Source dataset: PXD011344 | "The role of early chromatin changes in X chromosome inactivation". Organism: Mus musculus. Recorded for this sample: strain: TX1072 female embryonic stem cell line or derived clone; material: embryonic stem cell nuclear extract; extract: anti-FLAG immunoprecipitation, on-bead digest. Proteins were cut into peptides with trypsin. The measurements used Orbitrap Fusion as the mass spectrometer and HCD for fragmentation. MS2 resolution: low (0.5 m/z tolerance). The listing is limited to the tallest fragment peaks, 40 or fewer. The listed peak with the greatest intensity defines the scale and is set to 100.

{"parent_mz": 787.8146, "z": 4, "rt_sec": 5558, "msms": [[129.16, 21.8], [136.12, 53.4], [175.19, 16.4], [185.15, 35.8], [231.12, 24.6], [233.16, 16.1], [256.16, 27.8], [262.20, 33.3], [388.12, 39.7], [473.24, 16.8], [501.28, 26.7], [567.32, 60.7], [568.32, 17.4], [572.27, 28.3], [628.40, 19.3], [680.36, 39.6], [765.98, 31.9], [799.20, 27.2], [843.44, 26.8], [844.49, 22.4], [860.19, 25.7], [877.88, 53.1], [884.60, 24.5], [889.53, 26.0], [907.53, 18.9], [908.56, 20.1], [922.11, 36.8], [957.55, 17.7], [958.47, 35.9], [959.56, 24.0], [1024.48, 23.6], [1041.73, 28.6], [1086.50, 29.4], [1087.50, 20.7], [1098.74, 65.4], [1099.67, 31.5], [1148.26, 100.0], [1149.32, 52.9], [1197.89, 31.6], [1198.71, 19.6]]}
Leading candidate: MEGMDDDAEDRMSYLTAMGADYLSCDSR - fairly confident, 90%
Precursor error: +1.8 ppm
Backbone bonds with an ion: 7 of 27
Source protein: Tight junction protein 2 (Tjp2, Q9Z0U1)
Organism: Mus musculus
Neutral mass: 3147.229 Da
Order taken from the database: M1-M18, G19-A20, S24-D26
Annotated peaks:
mz,ion
136.12,Imm-Y
175.19,y1
233.16,a2
262.20,y2
567.32,y5
568.32,y5 isotope
680.36,y6
843.44,y7
922.11,b16-H2O^2
957.55,b17-H2O^2 or y26-H2O^3
958.47,y8
959.56,y8 isotope
1086.50,y10
1087.50,y10 isotope